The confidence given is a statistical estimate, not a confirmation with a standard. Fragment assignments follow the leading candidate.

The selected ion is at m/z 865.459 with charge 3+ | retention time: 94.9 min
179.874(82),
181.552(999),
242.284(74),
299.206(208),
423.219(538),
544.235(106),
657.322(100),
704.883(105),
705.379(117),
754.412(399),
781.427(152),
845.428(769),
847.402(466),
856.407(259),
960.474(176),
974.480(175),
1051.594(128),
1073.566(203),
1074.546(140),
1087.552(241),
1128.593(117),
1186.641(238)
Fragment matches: 845.428 [y9], 423.219 [y9^2], 974.480 [y10], 1087.552 [y11], 1186.641 [y12], 299.206 [b2], 1051.594 [b9], 704.883 [b13^2], 754.412 [b14^2], 705.379 [b13^2 isotope]
Candidate sequences:
#1 [Carbamidomethyl]-LKPEQLGDISVGNVLEP[Oxidation]GAGAVMAR (20%)
#2 [Carbamidomethyl]-LKPEQLGDISVGNVLEPGAGAVM[Oxidation]AR (10%)
#3 LK[Carbamidomethyl]PEQLGDISVGNVLEPGAGAVM[Oxidation]AR (10%)
Localization is not certain.
Observed mass: 2593.355 Da

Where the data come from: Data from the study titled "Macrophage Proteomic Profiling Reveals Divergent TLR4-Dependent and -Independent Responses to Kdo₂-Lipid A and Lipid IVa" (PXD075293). Sample from Mus musculus. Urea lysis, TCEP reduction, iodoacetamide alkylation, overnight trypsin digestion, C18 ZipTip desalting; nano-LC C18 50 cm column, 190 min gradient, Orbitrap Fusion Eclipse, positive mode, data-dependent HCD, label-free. The sample: strain: immortalized bone-marrow-derived macrophages (iBMDM); material: cells; genotype: wild type; treatment: Pam3CSK4 priming then transfected Kdo2-lipid A (double stimulation); time: 6 h priming then 24 h transfection. enzyme=trypsin. The technique used to fragment the peptides was HCD.